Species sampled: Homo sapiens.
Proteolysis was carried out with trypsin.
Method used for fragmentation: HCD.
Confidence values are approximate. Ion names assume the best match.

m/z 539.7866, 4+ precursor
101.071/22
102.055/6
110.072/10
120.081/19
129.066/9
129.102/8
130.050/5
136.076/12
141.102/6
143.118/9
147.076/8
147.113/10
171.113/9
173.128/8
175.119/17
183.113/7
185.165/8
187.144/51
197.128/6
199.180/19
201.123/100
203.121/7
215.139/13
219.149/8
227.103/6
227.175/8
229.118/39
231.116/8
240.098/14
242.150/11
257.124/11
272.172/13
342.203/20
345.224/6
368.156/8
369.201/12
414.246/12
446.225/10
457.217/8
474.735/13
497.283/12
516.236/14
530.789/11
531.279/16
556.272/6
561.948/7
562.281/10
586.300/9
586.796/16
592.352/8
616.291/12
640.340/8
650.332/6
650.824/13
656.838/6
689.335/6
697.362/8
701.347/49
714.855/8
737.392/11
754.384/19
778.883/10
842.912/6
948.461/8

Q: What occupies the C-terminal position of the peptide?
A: R (arginine).

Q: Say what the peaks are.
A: 175.119 [y1 +R], 272.172 [y2 +P], 414.246 [y4 +AA], 640.340 [y6 +PE], 697.362 [y7 +G], 754.384 [y8 +G], 446.225 [y9 2+ +H], 948.461 [y10 +G], 474.735 [y10 2+], 531.279 [y11 2+ +L], 229.118 [b2 +DI], 342.203 [b3 +L], 586.300 [y12-H2O 2+], 586.796 [y12-NH3 2+], 650.332 [y13-H2O 2+], 650.824 [y13-NH3 2+], 714.855 [y14-NH3 2+], 778.883 [y15-NH3 2+], 842.912 [y16-NH3 2+], 201.123 [a2], 143.118 [internal LG-CO], 171.113 [internal LG], 199.180 [internal IL-CO], 227.103 [internal PE], 227.175 [internal IL], 242.150 [internal LQ], 257.124 [internal QQ], 101.071 [Q immonium], 102.055 [E immonium], 110.072 [H immonium]

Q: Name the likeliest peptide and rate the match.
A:
  DILLQQQQQLGHGGPEAAPR (0.99)